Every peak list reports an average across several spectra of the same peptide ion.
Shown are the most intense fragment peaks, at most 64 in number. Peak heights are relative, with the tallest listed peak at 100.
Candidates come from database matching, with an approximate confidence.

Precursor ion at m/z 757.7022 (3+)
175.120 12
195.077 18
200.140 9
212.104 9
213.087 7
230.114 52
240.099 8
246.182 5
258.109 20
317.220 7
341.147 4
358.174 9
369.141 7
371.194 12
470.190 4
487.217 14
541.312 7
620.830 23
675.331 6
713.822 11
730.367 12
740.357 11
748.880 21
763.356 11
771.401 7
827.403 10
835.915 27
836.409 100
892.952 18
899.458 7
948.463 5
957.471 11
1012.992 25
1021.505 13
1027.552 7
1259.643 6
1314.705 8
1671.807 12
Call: TQQEIPN(deam)AETMKQTESHAVK (99%)
Elemental formula: C94H155N27O36S; Theoretical neutral mass: 2270.0849 Da; Backbone bonds with an ion: 12 of 19; Protein match: Uridine phosphorylase (udp, P12758)
Peak labels: b2-H2O 212.10 | b2-NH3 213.09 | b2 230.11 | int. QE-H2O 240.10 | y2 246.18 | int. QE 258.11 | y3 317.22 | b3-NH3 341.15 | b3 358.17 | int. QEI 371.19 | b4-NH3 470.19 | b4 487.22 | y5 541.31 | y13²⁺ 730.37 | y7 771.40 | y15-H2O²⁺ 827.40 | y15²⁺ 836.41 | y16²⁺ 892.95 | y8 899.46 | y17-H2O²⁺ 948.46 | y17²⁺ 957.47 | y18-NH3²⁺ 1012.99 | y18²⁺ 1021.51 | y9 1027.55 | y11 1259.64 | y15 1671.81

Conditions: The origin of the sample is Escherichia coli. The peptide ions were fragmented by HCD.